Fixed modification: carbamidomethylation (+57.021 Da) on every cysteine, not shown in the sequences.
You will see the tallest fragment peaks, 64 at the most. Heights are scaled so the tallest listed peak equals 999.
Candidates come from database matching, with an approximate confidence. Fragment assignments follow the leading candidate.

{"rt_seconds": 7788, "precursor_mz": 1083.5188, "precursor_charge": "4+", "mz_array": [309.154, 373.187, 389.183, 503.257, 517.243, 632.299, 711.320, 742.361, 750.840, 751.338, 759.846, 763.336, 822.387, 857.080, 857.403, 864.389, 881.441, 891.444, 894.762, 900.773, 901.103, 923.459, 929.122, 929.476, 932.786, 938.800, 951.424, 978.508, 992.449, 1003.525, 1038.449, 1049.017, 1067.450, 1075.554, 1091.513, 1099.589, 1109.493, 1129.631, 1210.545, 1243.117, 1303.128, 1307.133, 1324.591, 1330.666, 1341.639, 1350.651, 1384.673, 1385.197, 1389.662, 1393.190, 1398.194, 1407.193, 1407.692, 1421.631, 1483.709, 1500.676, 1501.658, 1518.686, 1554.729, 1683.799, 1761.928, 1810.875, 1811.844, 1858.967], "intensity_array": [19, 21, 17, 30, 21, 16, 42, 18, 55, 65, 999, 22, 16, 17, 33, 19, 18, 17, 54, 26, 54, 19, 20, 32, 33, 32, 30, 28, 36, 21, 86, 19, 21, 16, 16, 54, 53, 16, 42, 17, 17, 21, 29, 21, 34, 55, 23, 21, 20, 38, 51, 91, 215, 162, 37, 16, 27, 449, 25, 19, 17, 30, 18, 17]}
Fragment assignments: y14^2 759.846, y14 1518.686, b25^2 isotope 1407.692, y13 1421.631, b25^2 1407.193, y9 1038.449, y14-NH3^2 751.338, b24^2 1350.651, y14-H2O^2 750.840, b24^3 isotope 901.103, y10 1109.493, b25-H2O^2 1398.194, y11 1210.545, y13^2 711.320, b12 1483.709, b24-H2O^2 1341.639, y8 951.424, y4 503.257, b15 1810.875, y12 1324.591, y14-NH3 1501.658, b24^3 900.773, b13 1554.729, y6 763.336, internal PYGAQ 517.243, internal PFQ 373.187, b23^2 1307.133, b9 1067.450, b18^2 1049.017, internal PPN 309.154, y7 864.389, b12^2 742.361, b22^2 1243.117, internal PYGA 389.183, y5 632.299, y14-H2O 1500.676
Rank 1: IPFQGYDMDRFLAQQKGTPYGAQSLPPNTASSTMEEAQR
How sure: secure, 99%
Mods: none
Calculated monoisotopic mass: 4330.0423 Da
Precursor error: +0.9 ppm
Backbone bonds with an ion: 19 of 38
Observed mass: 4330.046 Da

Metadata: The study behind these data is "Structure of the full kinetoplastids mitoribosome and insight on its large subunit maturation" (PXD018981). Species in the dataset: Leishmania tarentolae and Trypanosoma cruzi cruzi. The protein sample was treated with trypsin for digestion. Spectrometer: Q Exactive.